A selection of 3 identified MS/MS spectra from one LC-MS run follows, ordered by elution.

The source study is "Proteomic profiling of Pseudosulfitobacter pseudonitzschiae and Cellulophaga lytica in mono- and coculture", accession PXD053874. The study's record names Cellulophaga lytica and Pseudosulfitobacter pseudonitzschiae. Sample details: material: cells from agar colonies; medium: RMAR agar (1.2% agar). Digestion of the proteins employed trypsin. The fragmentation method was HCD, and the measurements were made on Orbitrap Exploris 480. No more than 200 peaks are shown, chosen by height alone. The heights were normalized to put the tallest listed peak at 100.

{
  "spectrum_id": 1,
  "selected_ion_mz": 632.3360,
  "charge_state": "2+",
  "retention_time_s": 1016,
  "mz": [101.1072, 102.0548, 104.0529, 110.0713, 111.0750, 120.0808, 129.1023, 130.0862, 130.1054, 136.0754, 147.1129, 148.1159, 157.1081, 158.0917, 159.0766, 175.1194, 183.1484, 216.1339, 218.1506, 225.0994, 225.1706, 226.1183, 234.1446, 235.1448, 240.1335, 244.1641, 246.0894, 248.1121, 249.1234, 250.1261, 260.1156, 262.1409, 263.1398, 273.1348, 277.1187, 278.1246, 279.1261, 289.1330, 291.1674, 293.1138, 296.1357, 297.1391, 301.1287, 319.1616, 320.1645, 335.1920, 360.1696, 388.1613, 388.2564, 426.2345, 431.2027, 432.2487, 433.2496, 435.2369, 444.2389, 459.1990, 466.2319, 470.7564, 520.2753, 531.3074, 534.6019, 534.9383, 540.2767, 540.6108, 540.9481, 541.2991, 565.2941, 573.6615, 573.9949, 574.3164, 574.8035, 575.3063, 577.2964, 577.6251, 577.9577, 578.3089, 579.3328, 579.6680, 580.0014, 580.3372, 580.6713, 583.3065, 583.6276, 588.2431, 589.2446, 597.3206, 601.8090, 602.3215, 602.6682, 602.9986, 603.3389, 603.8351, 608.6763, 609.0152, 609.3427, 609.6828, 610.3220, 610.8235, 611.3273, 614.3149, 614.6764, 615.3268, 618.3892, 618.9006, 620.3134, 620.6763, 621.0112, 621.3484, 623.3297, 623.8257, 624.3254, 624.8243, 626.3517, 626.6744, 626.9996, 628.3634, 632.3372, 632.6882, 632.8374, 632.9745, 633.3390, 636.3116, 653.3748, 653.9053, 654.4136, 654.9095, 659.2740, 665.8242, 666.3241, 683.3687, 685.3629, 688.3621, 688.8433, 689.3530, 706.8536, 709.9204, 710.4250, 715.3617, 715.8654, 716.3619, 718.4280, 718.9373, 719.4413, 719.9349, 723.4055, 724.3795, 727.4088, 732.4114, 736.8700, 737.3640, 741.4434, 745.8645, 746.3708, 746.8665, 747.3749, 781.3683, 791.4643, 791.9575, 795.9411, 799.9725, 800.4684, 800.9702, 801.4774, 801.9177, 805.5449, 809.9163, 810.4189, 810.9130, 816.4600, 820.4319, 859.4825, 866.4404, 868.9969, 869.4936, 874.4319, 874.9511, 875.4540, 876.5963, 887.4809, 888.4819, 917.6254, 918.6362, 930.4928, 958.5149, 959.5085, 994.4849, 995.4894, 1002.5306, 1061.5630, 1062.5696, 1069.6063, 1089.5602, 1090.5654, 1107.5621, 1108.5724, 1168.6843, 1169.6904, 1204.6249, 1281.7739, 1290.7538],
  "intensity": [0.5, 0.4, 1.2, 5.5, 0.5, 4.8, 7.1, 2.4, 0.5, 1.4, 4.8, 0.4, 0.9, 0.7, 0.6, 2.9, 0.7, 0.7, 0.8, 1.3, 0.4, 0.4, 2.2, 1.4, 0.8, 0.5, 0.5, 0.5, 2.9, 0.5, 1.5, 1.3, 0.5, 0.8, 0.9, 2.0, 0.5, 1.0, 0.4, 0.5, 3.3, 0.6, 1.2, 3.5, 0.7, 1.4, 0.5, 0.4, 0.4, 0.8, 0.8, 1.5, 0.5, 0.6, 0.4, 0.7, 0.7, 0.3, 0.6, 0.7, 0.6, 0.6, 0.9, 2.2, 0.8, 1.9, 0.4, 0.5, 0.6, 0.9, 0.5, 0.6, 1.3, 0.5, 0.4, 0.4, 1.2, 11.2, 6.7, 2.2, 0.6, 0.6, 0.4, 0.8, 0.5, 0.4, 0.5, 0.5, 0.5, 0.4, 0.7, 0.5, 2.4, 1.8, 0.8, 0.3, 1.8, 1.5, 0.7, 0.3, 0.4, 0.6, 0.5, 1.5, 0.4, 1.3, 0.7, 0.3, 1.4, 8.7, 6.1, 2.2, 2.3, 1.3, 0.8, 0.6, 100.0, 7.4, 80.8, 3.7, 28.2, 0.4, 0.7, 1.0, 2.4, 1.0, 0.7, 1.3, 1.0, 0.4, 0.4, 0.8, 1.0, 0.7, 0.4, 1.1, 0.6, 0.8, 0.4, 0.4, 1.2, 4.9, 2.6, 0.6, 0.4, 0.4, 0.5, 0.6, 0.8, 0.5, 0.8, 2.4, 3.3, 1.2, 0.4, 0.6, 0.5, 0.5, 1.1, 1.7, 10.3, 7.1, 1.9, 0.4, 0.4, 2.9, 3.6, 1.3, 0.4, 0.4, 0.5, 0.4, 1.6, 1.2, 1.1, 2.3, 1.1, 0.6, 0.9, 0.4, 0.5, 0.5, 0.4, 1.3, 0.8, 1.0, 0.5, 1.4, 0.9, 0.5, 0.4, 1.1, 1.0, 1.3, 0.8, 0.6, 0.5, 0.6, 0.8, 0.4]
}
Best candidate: RIC[+71.0371]AIGTTAMR (0.90)
Protein match: S-adenosylmethionine:tRNA ribosyltransferase-isomerase (queA, F0RDQ5)
Location: 256-266
Species: Cellulophaga lytica
Observed mass: 1262.657 Da
Annotated peaks: 632.3372 [precursor(2+)] | 632.8374 [precursor(2+) M+1] | 633.3390 [precursor(2+) M+2] | 623.8257 [precursor-NH3(2+)] | 624.3254 [precursor-NH3(2+) M+1] | 175.1194 [y1] | 624.8243 [precursor-NH3(2+) M+2] | 623.3297 [precursor-H2O(2+)] | 958.5149 [b9] | 1107.5621 [y10] | 104.0529 [imm. M] | 1089.5602 [b10] | 1090.5654 [b10 M+1] | 994.4849 [y9] | 289.1330 [y2-NH3] | 157.1081 [y1-H2O] | 887.4809 [b8] | 1061.5630 [a10] | 1108.5724 [y10 M+1] | 426.2345 [b3-H2O] | 158.0917 [y1-NH3] | 435.2369 [b8-H2O(2+)] | 628.3634 [b5] | 859.4825 [a8] | 1062.5696 [a10 M+1] | 360.1696 [y3-NH3] | 995.4894 [y9 M+1] | 636.3116 [y6] | 888.4819 [b8 M+1] | 444.2389 [b3] | 820.4319 [y8] | 470.7564 [b9-H2O(2+)]
Probably co-isolated: ASHYEAPIRKPLVIGDK [z=3] - 147.1129 [y1] | 159.0766 [b2] | 262.1409 [y2] | 296.1357 [b3] | 319.1616 [y3] | 432.2487 [y4] | 459.1990 [b4] | 588.2431 [b5]

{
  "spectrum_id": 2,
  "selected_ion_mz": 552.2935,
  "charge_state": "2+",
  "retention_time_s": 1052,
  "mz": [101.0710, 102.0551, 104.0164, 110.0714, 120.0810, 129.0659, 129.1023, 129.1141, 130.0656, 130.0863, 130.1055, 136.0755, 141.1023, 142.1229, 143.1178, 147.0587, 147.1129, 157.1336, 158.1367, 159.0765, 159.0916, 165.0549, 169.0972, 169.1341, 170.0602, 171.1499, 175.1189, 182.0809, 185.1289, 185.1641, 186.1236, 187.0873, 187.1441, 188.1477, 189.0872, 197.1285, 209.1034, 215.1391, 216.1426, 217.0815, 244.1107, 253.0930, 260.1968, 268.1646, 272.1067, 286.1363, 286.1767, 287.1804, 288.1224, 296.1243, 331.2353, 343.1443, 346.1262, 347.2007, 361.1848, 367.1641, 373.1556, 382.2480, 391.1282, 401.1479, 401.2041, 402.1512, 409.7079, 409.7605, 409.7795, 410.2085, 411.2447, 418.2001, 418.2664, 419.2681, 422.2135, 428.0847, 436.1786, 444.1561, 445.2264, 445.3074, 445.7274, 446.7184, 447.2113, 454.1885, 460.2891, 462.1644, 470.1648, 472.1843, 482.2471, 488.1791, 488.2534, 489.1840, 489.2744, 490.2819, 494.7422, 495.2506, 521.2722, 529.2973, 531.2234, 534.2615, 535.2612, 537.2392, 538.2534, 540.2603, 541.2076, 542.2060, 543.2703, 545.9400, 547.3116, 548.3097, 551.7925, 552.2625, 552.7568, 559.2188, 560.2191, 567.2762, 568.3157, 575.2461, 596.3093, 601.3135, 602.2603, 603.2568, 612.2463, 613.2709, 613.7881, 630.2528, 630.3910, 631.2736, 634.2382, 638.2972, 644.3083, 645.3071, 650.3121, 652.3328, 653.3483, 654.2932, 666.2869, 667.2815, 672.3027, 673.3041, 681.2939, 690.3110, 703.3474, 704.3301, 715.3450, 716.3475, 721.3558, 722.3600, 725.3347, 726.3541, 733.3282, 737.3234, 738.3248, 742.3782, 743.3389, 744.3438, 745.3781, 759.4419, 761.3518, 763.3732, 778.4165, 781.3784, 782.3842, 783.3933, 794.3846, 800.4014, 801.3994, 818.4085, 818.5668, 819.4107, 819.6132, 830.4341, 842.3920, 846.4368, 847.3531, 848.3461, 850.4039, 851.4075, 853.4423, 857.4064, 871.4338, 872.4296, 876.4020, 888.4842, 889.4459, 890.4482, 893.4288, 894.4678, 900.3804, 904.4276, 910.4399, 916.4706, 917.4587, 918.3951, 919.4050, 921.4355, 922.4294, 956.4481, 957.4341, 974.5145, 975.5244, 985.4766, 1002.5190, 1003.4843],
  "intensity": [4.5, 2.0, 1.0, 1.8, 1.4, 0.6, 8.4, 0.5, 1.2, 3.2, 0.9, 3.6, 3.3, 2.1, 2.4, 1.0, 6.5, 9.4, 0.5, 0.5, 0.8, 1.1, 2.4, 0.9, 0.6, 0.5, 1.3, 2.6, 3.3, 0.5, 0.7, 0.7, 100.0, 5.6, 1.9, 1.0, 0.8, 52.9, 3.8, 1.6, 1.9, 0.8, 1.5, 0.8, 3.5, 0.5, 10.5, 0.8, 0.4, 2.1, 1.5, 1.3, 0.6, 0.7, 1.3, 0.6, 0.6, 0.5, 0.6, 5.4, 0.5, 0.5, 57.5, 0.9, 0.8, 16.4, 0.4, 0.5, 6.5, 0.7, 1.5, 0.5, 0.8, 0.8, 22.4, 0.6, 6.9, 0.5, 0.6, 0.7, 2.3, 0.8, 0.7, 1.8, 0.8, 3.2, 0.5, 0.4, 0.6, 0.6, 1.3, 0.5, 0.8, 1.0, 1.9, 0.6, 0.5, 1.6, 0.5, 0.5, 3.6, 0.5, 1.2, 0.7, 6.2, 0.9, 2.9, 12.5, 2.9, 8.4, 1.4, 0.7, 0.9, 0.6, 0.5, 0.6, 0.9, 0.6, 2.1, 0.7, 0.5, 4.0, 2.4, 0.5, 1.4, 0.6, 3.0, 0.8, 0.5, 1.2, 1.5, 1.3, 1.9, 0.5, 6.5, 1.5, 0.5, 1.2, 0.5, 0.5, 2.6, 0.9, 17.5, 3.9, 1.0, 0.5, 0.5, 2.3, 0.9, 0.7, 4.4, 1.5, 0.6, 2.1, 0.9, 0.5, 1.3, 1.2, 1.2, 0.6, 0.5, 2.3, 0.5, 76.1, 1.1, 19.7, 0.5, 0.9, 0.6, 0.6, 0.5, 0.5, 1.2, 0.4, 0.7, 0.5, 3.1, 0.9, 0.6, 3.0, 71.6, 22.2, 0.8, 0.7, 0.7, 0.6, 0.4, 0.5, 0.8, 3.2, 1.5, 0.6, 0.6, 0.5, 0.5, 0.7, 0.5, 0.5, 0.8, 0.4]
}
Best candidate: TIAPC[+71.0371]ESALK (0.90)
Protein match: Chaperone protein DnaK (dnaK, F0RAD4)
Location: 310-319
Species: Cellulophaga lytica
Observed mass: 1102.572 Da
Annotated peaks: 187.1441 [a2] | 818.4085 [y7] | 889.4459 [y8] | 409.7079 [y7(2+)] | 215.1391 [b2] | 445.2264 [y8(2+)] | 890.4482 [y8 M+1] | 819.4107 [y7 M+1] | 721.3558 [y6] | 410.2085 [y7(2+) M+1] | 286.1767 [b3] | 157.1336 [int IA-CO] | 129.1023 [y1-H2O] | 559.2188 [int PC[+71.0371]ESA] | 445.7274 [y8(2+) M+1] | 672.3027 [int PC[+71.0371]ESAL] | 418.2664 [y4] | 147.1129 [y1] | 547.3116 [y5] | 188.1477 [a2 M+1] | 401.1479 [int PC[+71.0371]E] | 722.3600 [y6 M+1] | 216.1426 [b2 M+1] | 272.1067 [int PC[+71.0371]] | 141.1023 [int AP-CO] | 185.1289 [int IA] | 488.1791 [int PC[+71.0371]ES] | 130.0863 [y1-NH3] | 871.4338 [y8-H2O] | 169.0972 [int AP] | 800.4014 [y7-H2O] | 102.0551 [imm. E] | 244.1107 [int PC[+71.0371]-CO] | 189.0872 [int ES-CO] | 472.1843 [int APC[+71.0371]E] | 217.0815 [int ES] | 673.3041 [int PC[+71.0371]ESAL M+1] | 260.1968 [y2] | 331.2353 [y3] | 560.2191 [int PC[+71.0371]ESA M+1] | 361.1848 [y6(2+)] | 343.1443 [int APC[+71.0371]] | 529.2973 [y5-H2O] | 197.1285 [b2-H2O] | 872.4296 [y8-H2O M+1] | 548.3097 [y5 M+1] | 268.1646 [b3-H2O] | 462.1644 [int C[+71.0371]ESA] | 287.1804 [b3 M+1] | 419.2681 [y4 M+1] | 391.1282 [int C[+71.0371]ES] | 801.3994 [y7-H2O M+1] | 158.1367 [int IA-CO M+1] | 401.2041 [int ESAL] | 704.3301 [y6-NH3] | 159.0765 [int SA] | 402.1512 [int PC[+71.0371]E M+1] | 703.3474 [y6-H2O] | 489.1840 [int PC[+71.0371]ES M+1]

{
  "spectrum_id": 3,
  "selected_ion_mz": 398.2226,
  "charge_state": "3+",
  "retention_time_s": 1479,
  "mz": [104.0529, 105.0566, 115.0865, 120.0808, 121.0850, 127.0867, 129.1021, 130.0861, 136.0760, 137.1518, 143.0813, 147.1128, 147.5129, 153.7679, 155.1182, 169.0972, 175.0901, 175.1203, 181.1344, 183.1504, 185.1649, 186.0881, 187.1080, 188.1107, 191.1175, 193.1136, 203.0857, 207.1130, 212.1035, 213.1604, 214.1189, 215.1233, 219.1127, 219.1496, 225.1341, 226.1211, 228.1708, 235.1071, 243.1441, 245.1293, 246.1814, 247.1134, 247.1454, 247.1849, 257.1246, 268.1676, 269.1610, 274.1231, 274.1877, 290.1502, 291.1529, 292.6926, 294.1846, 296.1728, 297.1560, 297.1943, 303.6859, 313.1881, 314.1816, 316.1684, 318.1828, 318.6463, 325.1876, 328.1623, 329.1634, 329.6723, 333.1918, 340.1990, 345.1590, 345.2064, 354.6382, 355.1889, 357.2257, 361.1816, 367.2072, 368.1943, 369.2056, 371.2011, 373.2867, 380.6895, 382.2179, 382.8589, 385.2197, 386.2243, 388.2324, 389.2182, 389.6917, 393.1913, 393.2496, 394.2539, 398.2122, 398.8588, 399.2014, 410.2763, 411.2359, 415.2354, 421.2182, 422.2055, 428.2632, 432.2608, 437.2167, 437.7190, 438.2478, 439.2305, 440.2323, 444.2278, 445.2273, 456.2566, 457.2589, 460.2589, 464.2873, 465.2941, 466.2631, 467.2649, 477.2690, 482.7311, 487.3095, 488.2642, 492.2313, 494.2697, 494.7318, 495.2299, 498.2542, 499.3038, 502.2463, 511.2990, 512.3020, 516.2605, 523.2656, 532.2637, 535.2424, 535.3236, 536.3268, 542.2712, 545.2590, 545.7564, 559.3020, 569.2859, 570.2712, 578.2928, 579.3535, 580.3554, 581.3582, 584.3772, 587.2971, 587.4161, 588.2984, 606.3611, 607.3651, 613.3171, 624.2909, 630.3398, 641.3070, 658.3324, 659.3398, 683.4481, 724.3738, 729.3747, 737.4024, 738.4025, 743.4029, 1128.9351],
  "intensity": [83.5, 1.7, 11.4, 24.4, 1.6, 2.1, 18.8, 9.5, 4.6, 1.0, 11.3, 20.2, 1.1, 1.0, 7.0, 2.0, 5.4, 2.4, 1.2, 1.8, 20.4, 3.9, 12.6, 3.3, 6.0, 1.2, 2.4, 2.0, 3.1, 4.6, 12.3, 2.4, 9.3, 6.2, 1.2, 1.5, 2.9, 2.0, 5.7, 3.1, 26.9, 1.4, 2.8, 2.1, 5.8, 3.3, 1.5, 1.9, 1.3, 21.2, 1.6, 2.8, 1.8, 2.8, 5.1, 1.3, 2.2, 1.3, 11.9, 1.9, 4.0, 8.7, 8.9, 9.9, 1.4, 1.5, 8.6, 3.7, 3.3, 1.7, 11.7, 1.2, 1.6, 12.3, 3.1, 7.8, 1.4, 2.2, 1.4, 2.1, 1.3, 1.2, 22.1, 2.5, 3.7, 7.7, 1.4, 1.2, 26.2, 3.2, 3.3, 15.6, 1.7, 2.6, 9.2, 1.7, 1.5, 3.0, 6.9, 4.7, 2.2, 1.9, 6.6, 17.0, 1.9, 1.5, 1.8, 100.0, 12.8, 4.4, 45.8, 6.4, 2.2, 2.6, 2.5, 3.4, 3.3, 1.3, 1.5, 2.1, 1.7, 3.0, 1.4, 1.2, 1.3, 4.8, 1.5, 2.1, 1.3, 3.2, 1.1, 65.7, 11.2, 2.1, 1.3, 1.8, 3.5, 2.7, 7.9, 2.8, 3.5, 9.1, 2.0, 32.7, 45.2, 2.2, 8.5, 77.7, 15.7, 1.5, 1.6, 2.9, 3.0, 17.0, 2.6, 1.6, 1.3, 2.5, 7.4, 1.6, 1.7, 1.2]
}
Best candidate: KNAAAMAAAFVK (0.99)
Cleavages seen: 10 of 11
Protein match: Serine hydroxymethyltransferase (glyA, F0R9X8)
Location: 299-310
Species: Cellulophaga lytica
Observed mass: 1191.646 Da
Residues whose order the peaks leave open: K1-N2
Annotated peaks: 456.2566 [b5] | 104.0529 [imm. M] | 606.3611 [y6] | 535.3236 [y5] | 464.2873 [y4] | 587.2971 [b6] | 246.1814 [y2] | 393.2496 [y3] | 120.0808 [imm. F] | 385.2197 [b4] | 290.1502 [int AAF] | 147.1128 [y1] | 129.1021 [y1-H2O] | 658.3324 [b7] | 439.2305 [b5-NH3] | 607.3651 [y6 M+1] | 457.2589 [b5 M+1] | 214.1189 [int AAA] | 314.1816 [b3] | 115.0865 [int AA-CO] | 143.0813 [int AA] | 536.3268 [y5 M+1] | 328.1623 [int NAAA] | 130.0861 [y1-NH3] | 219.1127 [int AF] | 588.2984 [b6 M+1] | 570.2712 [b6-NH3] | 368.1943 [b4-NH3] | 389.2182 [int AAFV] | 737.4024 [y7] | 428.2632 [a5] | 438.2478 [b5-H2O] | 465.2941 [y4 M+1] | 219.1496 [int FV-CO] | 191.1175 [int AF-CO] | 257.1246 [int NAA] | 243.1441 [b2] | 175.0901 [int AM-CO] | 297.1560 [b3-NH3] | 318.1828 [int AFV] | 186.0881 [int NA] | 559.3020 [a6] | 268.1676 [y5(2+)] | 345.1590 [int AAAM] | 394.2539 [y3 M+1] | 367.2072 [b4-H2O] | 641.3070 [b7-NH3] | 630.3398 [a7] | 228.1708 [y2-H2O] | 296.1728 [b3-H2O] | 247.1454 [int FV] | 569.2859 [b6-H2O] | 659.3398 [b7 M+1] | 729.3747 [b8] | 386.2243 [b4 M+1] | 203.0857 [int AM] | 215.1233 [int AAA M+1] | 303.6859 [y6(2+)] | 247.1849 [y2 M+1] | 274.1231 [int AAM] | 440.2323 [b5-NH3 M+1] | 105.0566 [imm. M M+1] | 121.0850 [imm. F M+1] | 357.2257 [a4] | 738.4025 [y7 M+1] | 291.1529 [int AAF M+1] | 329.6723 [b7(2+)] | 226.1211 [b2-NH3] | 369.2056 [y7(2+)] | 329.1634 [int NAAA M+1] | 225.1341 [b2-H2O] | 193.1136 [b4(2+)]